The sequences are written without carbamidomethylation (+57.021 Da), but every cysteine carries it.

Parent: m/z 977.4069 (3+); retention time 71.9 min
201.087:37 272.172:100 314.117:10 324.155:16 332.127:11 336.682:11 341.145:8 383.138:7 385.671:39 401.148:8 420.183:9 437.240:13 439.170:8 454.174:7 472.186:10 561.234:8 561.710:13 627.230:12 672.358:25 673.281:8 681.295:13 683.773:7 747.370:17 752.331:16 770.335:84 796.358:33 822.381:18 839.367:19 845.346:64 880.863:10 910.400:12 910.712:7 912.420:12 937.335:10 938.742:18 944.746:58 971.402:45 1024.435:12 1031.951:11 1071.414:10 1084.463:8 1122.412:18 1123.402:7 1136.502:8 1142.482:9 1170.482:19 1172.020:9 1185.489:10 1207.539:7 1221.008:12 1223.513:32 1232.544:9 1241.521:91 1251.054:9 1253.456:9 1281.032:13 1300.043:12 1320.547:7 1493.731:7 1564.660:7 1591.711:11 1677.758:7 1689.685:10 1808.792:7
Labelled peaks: 272.172 -> y2, 1241.521 -> b13, 770.335 -> y6, 845.346 -> y14^2, 944.746 -> precursor-H3PO4^3, 971.402 -> precursor-H2O^3, 385.671 -> y6^2, 201.087 -> b2, 796.358 -> y14-H3PO4^2, 1223.513 -> b13-H2O, 672.358 -> y6-H3PO4, 1170.482 -> b12, 1122.412 -> y9, 752.331 -> y6-H2O, 324.155 -> int PPE, 561.710 -> y9^2, 1281.032 -> b25-H3PO4^2, 437.240 -> int PPEL, 627.230 -> y10^2, 1300.043 -> y24^2, 1221.008 -> y22^2, 1024.435 -> y9-H3PO4, 332.127 -> b3, 336.682 -> y6-H3PO4^2, 1591.711 -> y14-H3PO4, 1031.951 -> b21-H3PO4^2, 1071.414 -> b11, 314.117 -> b3-H2O, 937.335 -> y7, 1185.489 -> y21^2, 1689.685 -> y14, 472.186 -> b5-H2O, 880.863 -> y15^2, 1253.456 -> y10, 1172.020 -> y22-H3PO4^2, 1142.482 -> a12, 420.183 -> y7-H3PO4^2, 1251.054 -> y24-H3PO4^2, 401.148 -> b4-H2O, 439.170 -> y3, 1084.463 -> y19^2, 1136.502 -> y21-H3PO4^2, 561.234 -> b6, 673.281 -> y5, 910.712 -> y25^3, 1677.758 -> b17, 1564.660 -> b16, 1808.792 -> b18, 683.773 -> y11^2, 1207.539 -> y23-H3PO4^2
Top candidate: EAMSAASDGNHVAPPELMGQS[Phospho]PPHS[Phospho]PR
Conf.: near certain, 99%
Elemental formula: C115H182N36O46P2S2
Calculated mass: 2929.1926 Da
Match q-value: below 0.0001
Measured neutral mass: 2929.199 Da
Order taken from the database: E1-A2, S4-A5, S7-D8, G9-H11, P14-E16, G19-Q20, P23-H24, P26-R27

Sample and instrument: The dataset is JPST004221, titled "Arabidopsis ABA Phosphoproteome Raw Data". Species of origin: Arabidopsis thaliana. Sample conditions: strain: Col-0; genotype: wild type; material: root; treatment: abscisic acid (ABA); dose: 50 µM; time: 0 min; extract: phosphopeptide enrichment (HAMMOC). Digested with trypsin. MS/MS on Q Exactive, fragmentation by HCD.